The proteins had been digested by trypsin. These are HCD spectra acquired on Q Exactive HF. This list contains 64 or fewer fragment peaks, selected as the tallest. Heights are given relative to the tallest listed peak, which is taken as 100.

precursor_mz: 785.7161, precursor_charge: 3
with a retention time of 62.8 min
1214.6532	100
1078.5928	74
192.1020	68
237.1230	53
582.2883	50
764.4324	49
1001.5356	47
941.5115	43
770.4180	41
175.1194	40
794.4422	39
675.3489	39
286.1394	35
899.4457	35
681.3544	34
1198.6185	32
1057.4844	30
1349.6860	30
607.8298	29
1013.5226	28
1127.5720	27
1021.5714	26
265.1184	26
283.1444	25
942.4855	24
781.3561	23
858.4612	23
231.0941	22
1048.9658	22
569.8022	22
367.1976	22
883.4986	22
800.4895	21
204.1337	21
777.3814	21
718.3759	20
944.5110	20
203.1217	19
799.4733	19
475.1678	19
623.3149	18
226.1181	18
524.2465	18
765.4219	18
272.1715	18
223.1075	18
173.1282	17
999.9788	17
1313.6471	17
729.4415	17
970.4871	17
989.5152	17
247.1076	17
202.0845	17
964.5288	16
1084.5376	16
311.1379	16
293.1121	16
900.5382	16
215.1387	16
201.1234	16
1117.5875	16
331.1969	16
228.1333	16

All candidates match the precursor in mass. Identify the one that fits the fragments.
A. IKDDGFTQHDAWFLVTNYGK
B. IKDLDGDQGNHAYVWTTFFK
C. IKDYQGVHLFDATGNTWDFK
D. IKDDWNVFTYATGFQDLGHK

The answer is IKDDGFTQHDAWFLVTNYGK, option A.

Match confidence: 0.99
Peak assignments:
m/z 204.1337: y2+
m/z 367.1976: y3+
m/z 582.2883: y5+
m/z 681.3544: y6+
m/z 777.3814: b7+
m/z 781.3561: b13++
m/z 794.4422: y7+
m/z 941.5115: y8+
m/z 999.9788: y17++
m/z 1048.9658: y18-NH3++
m/z 1057.4844: y18++
m/z 1127.5720: y9+
m/z 1198.6185: y10+
m/z 1313.6471: y11+
Likely interfering peptide: VDAAPSFLGIDNVPR, 2+, precursor 785.92. Ions: y1+ 175.1194, y2+ 272.1715, b3+ 286.1394, y7+ 770.4180, y8+ 883.4986, y11+ 1214.6532